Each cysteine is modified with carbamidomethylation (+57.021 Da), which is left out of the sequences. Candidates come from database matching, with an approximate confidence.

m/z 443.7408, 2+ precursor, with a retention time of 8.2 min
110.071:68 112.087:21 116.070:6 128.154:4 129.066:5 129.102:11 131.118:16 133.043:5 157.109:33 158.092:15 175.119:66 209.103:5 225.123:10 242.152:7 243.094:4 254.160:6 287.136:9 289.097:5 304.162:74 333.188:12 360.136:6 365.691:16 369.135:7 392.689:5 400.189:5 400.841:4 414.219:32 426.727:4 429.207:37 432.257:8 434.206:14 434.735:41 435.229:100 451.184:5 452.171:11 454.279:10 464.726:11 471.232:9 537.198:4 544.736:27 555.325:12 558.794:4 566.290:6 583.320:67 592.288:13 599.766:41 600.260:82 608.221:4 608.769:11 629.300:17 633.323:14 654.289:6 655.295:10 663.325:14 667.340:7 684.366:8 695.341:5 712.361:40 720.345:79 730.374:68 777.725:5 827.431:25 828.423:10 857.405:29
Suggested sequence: RPSLEER (good)
Mods: none
Elemental formula: C36H63N13O13
Monoisotopic mass: 885.4668 Da
Error: +0.2 ppm
Backbone bonds with an ion: 5 of 6
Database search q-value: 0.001
Peptide ends: one end was not made by the enzyme
Residues whose order the peaks leave open: S3-L4
Fragment matches:
112.087	immonium R-NH3
157.109	y1-H2O
158.092	y1-NH3
175.119	y1
254.160	b2
287.136	y2-NH3
304.162	y2
365.691	y6++
434.735	prec-H2O++
435.229	prec-NH3++
454.279	b4
555.325	a5
566.290	b5-NH3
583.320	b5
633.323	y5
684.366	a6
695.341	b6-NH3
712.361	b6
730.374	y6

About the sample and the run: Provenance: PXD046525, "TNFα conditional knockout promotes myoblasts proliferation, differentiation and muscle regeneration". Organism: Mus musculus. Conditions of this sample: material: primary myoblasts; genotype: floxed control (Tnf flox); time: 2 days differentiation; extract: cytoplasmic protein fraction. The proteins were cleaved with trypsin. MS/MS on Orbitrap Exploris 480, fragmentation by HCD.